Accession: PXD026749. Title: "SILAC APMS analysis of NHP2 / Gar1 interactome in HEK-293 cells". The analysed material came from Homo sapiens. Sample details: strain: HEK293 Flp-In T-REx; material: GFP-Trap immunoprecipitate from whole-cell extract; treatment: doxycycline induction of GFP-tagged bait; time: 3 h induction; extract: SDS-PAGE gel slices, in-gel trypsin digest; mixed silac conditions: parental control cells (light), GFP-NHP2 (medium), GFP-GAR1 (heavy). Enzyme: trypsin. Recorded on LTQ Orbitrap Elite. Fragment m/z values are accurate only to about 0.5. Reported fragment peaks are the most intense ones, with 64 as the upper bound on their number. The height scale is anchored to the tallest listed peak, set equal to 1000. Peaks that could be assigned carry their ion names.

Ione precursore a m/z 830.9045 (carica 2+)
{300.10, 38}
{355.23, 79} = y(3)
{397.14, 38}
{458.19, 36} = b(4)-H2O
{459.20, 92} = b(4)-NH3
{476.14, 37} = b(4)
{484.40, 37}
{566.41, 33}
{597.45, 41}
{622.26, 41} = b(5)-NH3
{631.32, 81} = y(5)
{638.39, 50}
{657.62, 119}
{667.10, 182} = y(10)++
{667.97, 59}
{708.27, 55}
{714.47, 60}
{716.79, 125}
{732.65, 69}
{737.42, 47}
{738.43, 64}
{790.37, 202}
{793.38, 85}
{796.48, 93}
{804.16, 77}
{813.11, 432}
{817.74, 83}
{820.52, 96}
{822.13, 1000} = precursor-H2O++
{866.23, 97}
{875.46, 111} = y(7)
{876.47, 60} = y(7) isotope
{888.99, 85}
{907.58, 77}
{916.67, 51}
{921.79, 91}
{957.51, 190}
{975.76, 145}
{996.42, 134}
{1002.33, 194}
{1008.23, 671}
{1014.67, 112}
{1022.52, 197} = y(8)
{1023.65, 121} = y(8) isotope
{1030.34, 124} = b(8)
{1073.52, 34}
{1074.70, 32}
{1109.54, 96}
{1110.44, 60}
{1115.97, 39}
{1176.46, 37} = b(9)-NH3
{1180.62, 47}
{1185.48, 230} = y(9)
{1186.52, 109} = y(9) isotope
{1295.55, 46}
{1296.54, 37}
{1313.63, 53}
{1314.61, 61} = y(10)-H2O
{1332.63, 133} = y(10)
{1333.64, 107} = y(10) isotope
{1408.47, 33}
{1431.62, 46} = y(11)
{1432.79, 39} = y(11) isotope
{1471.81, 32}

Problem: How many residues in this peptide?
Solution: Number of residues: 13.

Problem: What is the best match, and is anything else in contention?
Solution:
#1 QTVFYM[Oxidation]EDYLTVK[Label:13C(6)15N(2)] [99%]